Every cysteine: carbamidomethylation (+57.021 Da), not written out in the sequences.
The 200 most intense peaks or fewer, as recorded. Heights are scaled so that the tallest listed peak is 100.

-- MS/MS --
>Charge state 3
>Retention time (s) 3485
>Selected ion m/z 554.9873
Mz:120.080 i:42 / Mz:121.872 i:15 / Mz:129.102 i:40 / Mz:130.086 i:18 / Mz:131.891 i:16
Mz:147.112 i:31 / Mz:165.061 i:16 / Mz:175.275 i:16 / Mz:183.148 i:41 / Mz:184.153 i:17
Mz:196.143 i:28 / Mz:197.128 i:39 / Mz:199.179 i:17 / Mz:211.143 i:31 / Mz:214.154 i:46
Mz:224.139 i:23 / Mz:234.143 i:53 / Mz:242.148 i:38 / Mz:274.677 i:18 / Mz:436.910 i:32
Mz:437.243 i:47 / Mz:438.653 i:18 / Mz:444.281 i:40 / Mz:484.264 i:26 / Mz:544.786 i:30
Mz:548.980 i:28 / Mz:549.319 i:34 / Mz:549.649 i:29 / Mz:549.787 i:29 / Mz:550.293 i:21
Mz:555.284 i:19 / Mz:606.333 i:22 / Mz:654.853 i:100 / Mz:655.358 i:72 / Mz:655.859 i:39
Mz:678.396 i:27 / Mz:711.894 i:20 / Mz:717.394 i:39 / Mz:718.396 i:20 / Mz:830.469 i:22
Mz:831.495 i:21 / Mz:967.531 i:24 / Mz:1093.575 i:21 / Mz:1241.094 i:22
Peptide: QLIPIMHICLPISK, probability 99%
Precursor error: +2.4 ppm
Backbone bonds with an ion: 10 of 13
Species: Caenorhabditis elegans
Residues whose order the peaks leave open: Q1-L2, C9-L10, P11-I12
Interpreted peaks: 147.112 y1 | 234.143 y2 | 444.281 y4 | 717.394 y6 | 830.469 y7 | 967.531 y8 | 484.264 y8 2+ | 549.787 y9 2+ | 606.333 y10 2+ | 654.853 y11 2+ | 242.148 b2 | 129.102 y1-H2O | 130.086 y1-NH3 | 224.139 b2-H2O | 678.396 b6-H2O | 544.786 b9-H2O 2+ | 214.154 a2 | 548.980 precursor-H2O 3+ | 183.148 int. IP-CO | 211.143 int. IP | 549.319 precursor-H2O 3+ isotope | 549.649 precursor-H2O 3+ 2nd isotope | 550.293 y9 2+ isotope | 655.358 y11 2+ isotope | 655.859 y11 2+ 2nd isotope | 718.396 y6 isotope

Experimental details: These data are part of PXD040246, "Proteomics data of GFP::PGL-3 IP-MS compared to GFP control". The sample derives from Caenorhabditis elegans. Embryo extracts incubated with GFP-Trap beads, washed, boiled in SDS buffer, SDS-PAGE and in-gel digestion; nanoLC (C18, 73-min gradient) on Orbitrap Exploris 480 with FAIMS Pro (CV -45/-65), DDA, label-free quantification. Sample details: material: embryos; treatment: heat stress (26 °C); extract: GFP-Trap immunoprecipitation. The enzyme used for digestion was trypsin. Instrument: Orbitrap Exploris 480, HCD.